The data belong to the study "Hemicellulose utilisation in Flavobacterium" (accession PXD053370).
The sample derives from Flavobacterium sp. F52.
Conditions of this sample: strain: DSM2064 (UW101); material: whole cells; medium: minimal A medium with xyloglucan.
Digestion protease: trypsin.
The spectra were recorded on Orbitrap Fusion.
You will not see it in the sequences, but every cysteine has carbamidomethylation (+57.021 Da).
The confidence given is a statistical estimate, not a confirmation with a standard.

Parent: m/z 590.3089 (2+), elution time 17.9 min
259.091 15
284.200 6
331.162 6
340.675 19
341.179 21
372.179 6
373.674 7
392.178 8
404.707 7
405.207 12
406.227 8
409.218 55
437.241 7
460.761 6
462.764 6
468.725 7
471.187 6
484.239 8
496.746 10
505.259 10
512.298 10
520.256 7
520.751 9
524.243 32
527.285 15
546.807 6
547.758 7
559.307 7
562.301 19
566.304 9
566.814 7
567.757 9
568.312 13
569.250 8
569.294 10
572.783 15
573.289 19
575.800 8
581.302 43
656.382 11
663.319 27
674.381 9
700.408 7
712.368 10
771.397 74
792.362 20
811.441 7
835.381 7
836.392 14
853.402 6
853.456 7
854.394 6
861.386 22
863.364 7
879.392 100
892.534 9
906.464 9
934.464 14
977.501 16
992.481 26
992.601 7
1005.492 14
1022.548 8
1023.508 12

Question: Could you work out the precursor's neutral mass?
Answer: It comes to 1178.603 Da, via (m/z − 1.00728) × 2.

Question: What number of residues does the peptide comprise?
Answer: A total of 10 residues.

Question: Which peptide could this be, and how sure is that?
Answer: GILSERDYAR
Assignment confidence: secure
Runners-up: n/a

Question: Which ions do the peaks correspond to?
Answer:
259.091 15 ?
284.200 6 b3
331.162 6 ?
340.675 19 y5^2
341.179 21 ?
372.179 6 ?
373.674 7 ?
392.178 8 ?
404.707 7 ?
405.207 12 ?
406.227 8 ?
409.218 55 y3
437.241 7 ?
460.761 6 ?
462.764 6 ?
468.725 7 ?
471.187 6 ?
484.239 8 ?
496.746 10 y8-17^2
505.259 10 y8^2
512.298 10 ?
520.256 7 ?
520.751 9 ?
524.243 32 y4
527.285 15 ?
546.807 6 ?
547.758 7 ?
559.307 7 ?
562.301 19 ?
566.304 9 ?
566.814 7 ?
567.757 9 ?
568.312 13 ?
569.250 8 ?
569.294 10 ?
572.783 15 ?
573.289 19 ?
575.800 8 ?
581.302 43 precursor-18^2
656.382 11 b6
663.319 27 y5-17
674.381 9 ?
700.408 7 ?
712.368 10 ?
771.397 74 b7
792.362 20 y6-17
811.441 7 ?
835.381 7 ?
836.392 14 ?
853.402 6 ?
853.456 7 ?
854.394 6 ?
861.386 22 ?
863.364 7 ?
879.392 100 y7-17
892.534 9 ?
906.464 9 a8
934.464 14 b8
977.501 16 a9
992.481 26 y8-17
992.601 7 ?
1005.492 14 b9
1022.548 8 ?
1023.508 12 ?